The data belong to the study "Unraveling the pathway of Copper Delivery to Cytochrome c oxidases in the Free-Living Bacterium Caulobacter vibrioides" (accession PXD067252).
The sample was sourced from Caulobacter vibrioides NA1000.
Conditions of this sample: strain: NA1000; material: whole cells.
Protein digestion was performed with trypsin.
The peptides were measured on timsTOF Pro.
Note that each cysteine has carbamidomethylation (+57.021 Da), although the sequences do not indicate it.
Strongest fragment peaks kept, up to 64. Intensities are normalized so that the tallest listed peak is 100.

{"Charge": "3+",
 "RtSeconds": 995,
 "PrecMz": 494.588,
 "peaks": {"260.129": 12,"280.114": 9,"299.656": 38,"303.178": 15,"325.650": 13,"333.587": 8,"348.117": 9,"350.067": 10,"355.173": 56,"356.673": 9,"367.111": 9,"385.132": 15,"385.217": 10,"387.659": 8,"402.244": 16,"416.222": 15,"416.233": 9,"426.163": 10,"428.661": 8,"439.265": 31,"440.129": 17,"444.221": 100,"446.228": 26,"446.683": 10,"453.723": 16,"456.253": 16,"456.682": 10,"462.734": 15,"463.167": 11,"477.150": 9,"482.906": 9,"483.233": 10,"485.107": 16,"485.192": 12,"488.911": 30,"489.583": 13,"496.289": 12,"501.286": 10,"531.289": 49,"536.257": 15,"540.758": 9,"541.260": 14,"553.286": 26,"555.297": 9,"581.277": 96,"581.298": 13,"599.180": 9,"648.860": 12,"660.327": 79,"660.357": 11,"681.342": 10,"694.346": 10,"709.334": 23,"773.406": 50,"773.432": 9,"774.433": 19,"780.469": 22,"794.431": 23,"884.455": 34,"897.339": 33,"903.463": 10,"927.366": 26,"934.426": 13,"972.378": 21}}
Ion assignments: 303.178: y_3; 402.244: y_4; 531.289: y_5; 660.327: y_6; 773.406: y_7; 444.221: b_4; 581.277: b_5; 709.334: b_6; 355.173: b_6^2; 540.758: b_9^2; 385.217: y_4-NH3; 884.455: y_8-NH3; 934.426: b_8-NH3; 416.222: a_4; 553.286: a_5; 681.342: a_6; 488.911: precursor-NH3^3
Peptide matches:
- RSAEHQIEEVGAR (high, 99%)
PTMs: none
Formula: C60H100N22O22
Theoretical neutral mass: 1480.7383 Da
Bonds covered: 7 of 12
Residues whose order the peaks leave open: R1-E4, G11-R13